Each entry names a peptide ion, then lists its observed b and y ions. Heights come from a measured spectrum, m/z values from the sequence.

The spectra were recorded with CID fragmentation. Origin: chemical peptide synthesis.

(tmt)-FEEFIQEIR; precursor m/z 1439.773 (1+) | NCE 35
506.281 6 b2
545.304 1 y4
635.324 20 b3
658.388 2 y5
782.392 37 b4
805.457 28 y6
895.476 43 b5
934.499 27 y7
1023.535 44 b6
1063.542 3 y8
1152.578 100 b7
1265.661 55 b8

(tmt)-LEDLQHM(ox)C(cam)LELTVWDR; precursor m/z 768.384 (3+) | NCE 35
343.254 9 b1
476.225 36 y3
483.266 64 b6(2+)
556.784 45 b7(2+)
575.294 27 y4
587.324 100 b3
636.799 27 b8(2+)
669.813 18 y10(2+)
676.341 45 y5
693.341 36 b9(2+)
700.408 27 b4
738.342 82 y11(2+)
757.863 27 b10(2+)
789.425 45 y6
814.405 36 b11(2+)
828.466 100 b5
858.913 36 y13(2+)
864.929 9 b12(2+)
916.427 9 y14(2+)
918.468 45 y7
965.525 45 b6
1031.552 55 y8
1065.016 45 b15(2+)
1191.583 45 y9
1338.618 9 y10

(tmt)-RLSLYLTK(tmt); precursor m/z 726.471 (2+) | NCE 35
376.276 61 y1
377.239 8 y4(2+)
386.271 45 b1
431.771 3 b5(2+)
433.781 3 y5(2+)
477.323 53 y2
488.313 2 b6(2+)
499.355 10 b2
533.839 2 y7(2+)
538.837 6 b7(2+)
586.387 10 b3
590.407 42 y3
699.471 40 b4
753.471 40 y4
862.535 21 b5
866.555 19 y5
953.587 38 y6
975.619 29 b6
1066.671 100 y7
1076.667 29 b7

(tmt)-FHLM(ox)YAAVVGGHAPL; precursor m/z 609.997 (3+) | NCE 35
229.155 12 y2
300.192 5 y3
314.194 3 b3(2+)
375.219 2 y8(2+)
377.239 2 b1
387.712 14 b4(2+)
410.737 5 y9(2+)
437.251 6 y4
446.256 2 y10(2+)
469.244 24 b5(2+)
494.272 11 y5
504.762 33 b6(2+)
514.298 16 b2
527.788 22 y11(2+)
540.281 66 b7(2+)
551.294 28 y6
589.815 47 b8(2+)
601.305 31 y12(2+)
627.382 7 b3
639.349 13 b9(2+)
650.362 19 y7
657.847 11 y13(2+)
667.860 3 b10(2+)
696.371 4 b11(2+)
726.377 9 y14(2+)
749.430 17 y8
764.900 30 b12(2+)
774.417 2 b4
800.419 100 b13(2+)
820.468 14 y9
848.945 6 b14(2+)
891.505 3 y10
937.480 1 b5
1054.568 4 y11
1178.623 1 b8
1314.688 1 y13

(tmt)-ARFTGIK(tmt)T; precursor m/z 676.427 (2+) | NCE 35
301.207 2 b1
457.308 9 b2
477.323 10 y2
526.327 2 y7(2+)
590.407 7 y3
604.377 4 b3
616.898 100 b7(2+)
647.429 13 y4
705.424 3 b4
748.477 7 y5
762.446 2 b5
875.530 8 b6
895.545 19 y6
1051.646 2 y7

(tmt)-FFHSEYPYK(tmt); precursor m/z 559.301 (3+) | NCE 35
318.700 32 y3(2+)
331.187 8 b3(2+)
374.703 9 b4(2+)
376.276 13 y1
377.239 3 b1
400.231 18 y4(2+)
439.224 44 b5(2+)
520.756 57 b6(2+)
524.307 8 b2
539.339 19 y2
569.282 5 b7(2+)
636.392 100 y3
650.332 2 y8(2+)
661.366 12 b3
748.398 2 b4
799.455 17 y4
877.441 8 b5
928.498 2 y5
1015.530 1 y6
1040.504 10 b6

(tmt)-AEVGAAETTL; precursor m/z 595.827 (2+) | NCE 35
233.150 18 y2
334.197 14 y3
430.250 5 b2
463.240 14 y4
529.318 23 b3
534.277 9 y5
586.340 100 b4
657.377 14 b5
662.336 9 y7
728.414 18 b6
857.457 36 b7
958.504 41 b8

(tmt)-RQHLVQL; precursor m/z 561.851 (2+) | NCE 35
260.160 4 y2
369.219 2 y6(2+)
382.740 10 b4(2+)
386.271 2 b1
432.274 27 b5(2+)
472.313 1 y4
496.304 100 b6(2+)
514.330 2 b2
651.389 2 b3
764.473 2 b4
863.541 20 b5

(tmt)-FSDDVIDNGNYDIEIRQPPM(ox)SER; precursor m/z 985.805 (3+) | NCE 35
565.293 33 y9(2+)
579.298 44 b3
686.356 67 y11(2+)
694.325 44 b4
732.334 11 y6
793.393 22 b5
906.477 22 b6
910.933 22 y15(2+)
967.955 100 y16(2+)
1021.504 67 b7
1048.510 11 b16(2+)
1112.540 22 b17(2+)
1131.545 33 y19(2+)
1189.058 22 y20(2+)
1391.147 22 b22(2+)
1584.702 33 b12

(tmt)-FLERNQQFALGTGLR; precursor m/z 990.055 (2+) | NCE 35
377.239 24 b1
446.272 8 y4
490.323 20 b2
503.294 16 y5
573.317 12 b7(2+)
616.378 12 y6
619.365 44 b3
646.851 20 b8(2+)
680.876 100 y12(2+)
682.370 28 b9(2+)
687.415 24 y7
738.912 28 b10(2+)
745.397 8 y13(2+)
767.422 20 b11(2+)
775.466 24 b4
801.939 12 y14(2+)
817.946 24 b12(2+)
834.483 20 y8
846.457 48 b13(2+)
889.509 20 b5
902.999 84 b14(2+)
962.542 28 y9
1017.568 8 b6
1090.600 24 y10
1145.626 16 b7
1204.643 48 y11
1292.695 16 b8
1360.744 24 y12
1363.732 20 b9
1476.816 32 b10
1533.838 12 b11
1602.871 4 y14
1634.885 12 b12
1691.907 8 b13
1804.991 48 b14

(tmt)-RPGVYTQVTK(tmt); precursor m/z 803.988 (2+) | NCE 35
376.276 20 y1
386.271 32 b1
477.323 26 y2
516.295 5 b7(2+)
565.830 2 b8(2+)
576.392 16 y3
611.356 8 y9(2+)
616.353 3 b9(2+)
639.414 4 b4
704.450 9 y4
805.498 1 y5
903.525 3 b6
968.561 12 y6
1031.583 10 b7
1067.630 4 y7
1124.651 3 y8
1130.652 9 b8
1221.704 100 y9
1231.700 12 b9

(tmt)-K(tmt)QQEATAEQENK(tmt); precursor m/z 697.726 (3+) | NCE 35
294.218 2 b1(2+)
358.247 4 b2(2+)
374.214 1 y4(2+)
376.276 18 y1
422.276 13 b3(2+)
438.735 1 y5(2+)
474.253 5 y6(2+)
486.798 62 b4(2+)
490.319 49 y2
522.316 43 b5(2+)
560.296 4 y8(2+)
572.840 67 b6(2+)
587.428 9 b1
608.359 61 b7(2+)
619.361 40 y3
624.817 5 y9(2+)
672.880 100 b8(2+)
715.487 3 b2
736.909 50 b9(2+)
747.420 42 y4
801.430 53 b10(2+)
843.545 5 b3
858.452 41 b11(2+)
876.462 37 y5
947.500 26 y6
972.588 5 b4
1043.625 7 b5
1048.547 21 y7
1119.584 13 y8
1144.673 5 b6
1215.710 4 b7
1248.627 3 y9
1344.752 7 b8
1376.686 2 y10
1472.811 1 b9

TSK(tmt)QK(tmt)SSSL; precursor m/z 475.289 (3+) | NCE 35
189.087 2 b2
219.134 16 y2
273.676 1 b3(2+)
306.166 5 y3
337.705 5 b4(2+)
375.732 7 y5(2+)
393.198 8 y4
439.761 10 y6(2+)
516.334 100 b5(2+)
546.345 9 b3
559.850 49 b6(2+)
603.366 71 b7(2+)
618.390 21 y7(2+)
646.882 9 b8(2+)
661.906 2 y8(2+)
750.456 7 y5
878.514 2 y6

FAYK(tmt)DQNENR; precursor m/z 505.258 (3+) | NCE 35
175.119 2 y1
219.113 12 b2
289.162 8 y2
330.657 5 y5(2+)
370.221 14 b4(2+)
382.176 5 b3
388.170 2 y6(2+)
418.204 14 y3
427.734 24 b5(2+)
491.763 14 b6(2+)
532.247 27 y4
548.785 2 b7(2+)
566.799 33 y7(2+)
613.306 5 b8(2+)
648.331 100 y8(2+)
660.306 11 y5
670.328 4 b9(2+)
683.849 16 y9(2+)
739.434 2 b4
775.333 16 y6
854.461 4 b5